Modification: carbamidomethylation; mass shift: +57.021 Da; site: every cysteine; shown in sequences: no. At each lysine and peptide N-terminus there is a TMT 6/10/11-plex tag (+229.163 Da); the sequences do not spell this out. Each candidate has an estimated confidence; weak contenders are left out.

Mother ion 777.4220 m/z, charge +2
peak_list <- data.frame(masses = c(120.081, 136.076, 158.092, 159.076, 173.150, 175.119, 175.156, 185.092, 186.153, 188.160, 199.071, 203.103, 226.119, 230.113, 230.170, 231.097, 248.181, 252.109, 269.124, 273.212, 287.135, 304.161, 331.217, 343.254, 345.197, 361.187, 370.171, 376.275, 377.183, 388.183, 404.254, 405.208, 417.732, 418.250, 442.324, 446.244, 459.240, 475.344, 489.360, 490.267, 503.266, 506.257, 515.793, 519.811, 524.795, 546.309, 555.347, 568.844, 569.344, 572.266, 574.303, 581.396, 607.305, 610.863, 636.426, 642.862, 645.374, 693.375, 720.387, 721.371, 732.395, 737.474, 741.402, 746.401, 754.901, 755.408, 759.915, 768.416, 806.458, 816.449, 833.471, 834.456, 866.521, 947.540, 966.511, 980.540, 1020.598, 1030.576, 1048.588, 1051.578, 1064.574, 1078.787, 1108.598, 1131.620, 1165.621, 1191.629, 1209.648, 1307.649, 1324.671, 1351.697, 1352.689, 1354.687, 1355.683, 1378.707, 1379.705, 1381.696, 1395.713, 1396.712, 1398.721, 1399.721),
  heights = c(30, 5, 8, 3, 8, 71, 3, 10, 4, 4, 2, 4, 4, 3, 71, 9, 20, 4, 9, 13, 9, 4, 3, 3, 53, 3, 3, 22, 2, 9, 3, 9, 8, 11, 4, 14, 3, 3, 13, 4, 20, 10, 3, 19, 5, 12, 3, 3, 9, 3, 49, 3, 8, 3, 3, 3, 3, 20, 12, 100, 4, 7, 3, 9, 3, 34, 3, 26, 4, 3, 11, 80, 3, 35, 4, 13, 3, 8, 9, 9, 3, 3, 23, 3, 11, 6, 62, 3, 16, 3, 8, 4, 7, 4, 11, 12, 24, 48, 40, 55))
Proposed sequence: DTGAFLLTTTER - 99%
Theoretical neutral mass: 1552.8300 Da; Intensity explained: 62%; Source protein: Docking protein 3 (DOK3, Q7L591); Position in protein: 147-158; Neutral mass: 1552.829 Da
Matched peaks: 175.119 is y1 +R; 304.161 is y2 +E; 405.208 is y3 +T; 506.257 is y4 +T; 607.305 is y5 +T; 720.387 is y6 +L; 833.471 is y7 +L; 980.540 is y8 +F; 1051.578 is y9 +A; 1108.598 is y10 +G; 1209.648 is y11 +T; 345.197 is b1 +D; 446.244 is b2 +T; 503.266 is b3 +G; 574.303 is b4 +A; 721.371 is b5 +F; 834.456 is b6 +L; 947.540 is b7 +L; 1048.588 is b8 +T; 158.092 is y1-NH3; 287.135 is y2-NH3; 388.183 is y3-NH3; 1191.629 is y11-H2O; 816.449 is b6-H2O; 1030.576 is b8-H2O; 1131.620 is b9-H2O; 418.250 is a2; 546.309 is a4; 693.375 is a5; 806.458 is a6; 1020.598 is a8; 768.416 is p-H2O++; 159.076 is internal-TG; 185.092 is internal-TT-H2O; 203.103 is internal-TT; 230.113 is internal-TGA; 231.097 is internal-TE; 377.183 is internal-TGAF; 120.081 is imm(F); 230.170 is tag ion

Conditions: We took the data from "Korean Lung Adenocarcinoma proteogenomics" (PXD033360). Sample from Homo sapiens. The sample: material: lung tissue; clinical group: never-smoker lung adenocarcinoma without EGFR or ALK alteration; extract: tryptic peptides, high-pH reversed-phase fraction, global proteome; fraction: 16. Enzyme: trypsin. How were the spectra acquired? On Q Exactive, using HCD.